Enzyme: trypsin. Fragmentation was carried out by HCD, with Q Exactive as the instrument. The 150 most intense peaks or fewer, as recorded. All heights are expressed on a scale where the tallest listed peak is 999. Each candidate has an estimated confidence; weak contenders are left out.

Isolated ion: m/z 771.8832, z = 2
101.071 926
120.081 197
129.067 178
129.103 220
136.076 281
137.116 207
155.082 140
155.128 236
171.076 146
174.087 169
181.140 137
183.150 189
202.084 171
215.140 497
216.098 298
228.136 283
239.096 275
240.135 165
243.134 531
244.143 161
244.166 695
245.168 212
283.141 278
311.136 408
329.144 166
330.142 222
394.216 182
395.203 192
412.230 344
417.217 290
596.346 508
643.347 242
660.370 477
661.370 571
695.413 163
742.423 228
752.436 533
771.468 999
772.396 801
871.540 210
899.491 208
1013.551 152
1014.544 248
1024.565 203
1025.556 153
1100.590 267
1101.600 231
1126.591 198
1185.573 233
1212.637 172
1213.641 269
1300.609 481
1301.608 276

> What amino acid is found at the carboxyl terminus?
The residue is lysine (K).

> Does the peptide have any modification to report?
Yes, specifically a heavy SILAC label on K14.

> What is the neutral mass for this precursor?
1541.752 Da, which is the difference m/z − 1.00728 multiplied by 2.

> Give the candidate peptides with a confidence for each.
IEDGNDFGVAIQEK[Label:13C(6)15N(2)]
Posterior probability: 0.99

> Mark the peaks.
155.13  y1
412.23  y3
596.35  y5
695.41  y6
752.44  y7
899.49  y8
1014.54  y9
1185.57  y11
1300.61  y12
243.13  b2
137.12  y1-18
394.22  y3-18
395.20  y3-17
215.14  a2
101.07  immonium Q
120.08  immonium F
1301.61  y12 isotope

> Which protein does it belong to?
Proteasome activator complex subunit 2 (PSME2, Q9UL46), residues 132 to 145.

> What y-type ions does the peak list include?
y1, y3, y5, y6, y7, y8, y9, y11 and y12.